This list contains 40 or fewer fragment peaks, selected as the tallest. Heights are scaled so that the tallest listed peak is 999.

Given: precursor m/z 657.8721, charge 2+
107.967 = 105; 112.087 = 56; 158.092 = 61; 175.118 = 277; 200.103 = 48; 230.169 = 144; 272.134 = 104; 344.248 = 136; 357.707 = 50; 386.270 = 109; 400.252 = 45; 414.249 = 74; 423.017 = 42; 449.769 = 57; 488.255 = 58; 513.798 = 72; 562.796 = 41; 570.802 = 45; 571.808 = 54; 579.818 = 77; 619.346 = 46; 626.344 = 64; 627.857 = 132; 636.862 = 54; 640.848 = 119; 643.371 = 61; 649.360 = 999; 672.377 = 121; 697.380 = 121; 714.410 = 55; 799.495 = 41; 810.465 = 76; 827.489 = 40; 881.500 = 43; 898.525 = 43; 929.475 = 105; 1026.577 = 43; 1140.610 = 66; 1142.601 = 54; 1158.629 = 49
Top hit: (+229.16)-RQEAIAQNR, near certain, 99%
Formula: C51[13C]4H96N19[15N]O17; Error: -5.3 ppm; Matched intensity: 75%; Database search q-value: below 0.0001; From protein: Pre-mRNA-processing-splicing factor 8 (Prpf8, Q99PV0); Taxon: Mus musculus; Precursor neutral mass: 1313.730 Da; Order taken from the database: Q2-E3
Assignments: 112.087 imm. R-NH3, 158.092 y1-NH3, 175.118 y1, 200.103 AQ internal, 230.169 whole tag, 272.134 y2-NH3, 357.707 b4++, 386.270 b1, 414.249 b5++, 449.769 b6++, 488.255 y4, 513.798 b7++, 626.344 b3-NH3, 643.371 b3, 649.360 parent-NH3++, 672.377 y6, 697.380 b4-NH3, 714.410 b4, 799.495 a5, 810.465 b5-NH3, 827.489 b5, 881.500 b6-NH3, 898.525 b6, 929.475 y8, 1026.577 b7, 1140.610 b8

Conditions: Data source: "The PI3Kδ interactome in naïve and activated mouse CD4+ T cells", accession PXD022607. Species: Mus musculus. Experimental condition: material: CD4+ T cell blasts; extract: streptavidin affinity purification; mixed: p110δ-AviTag vs control pull-down, unstimulated vs TCR-stimulated. Digest: trypsin. Data were collected with HCD fragmentation on Q Exactive Plus.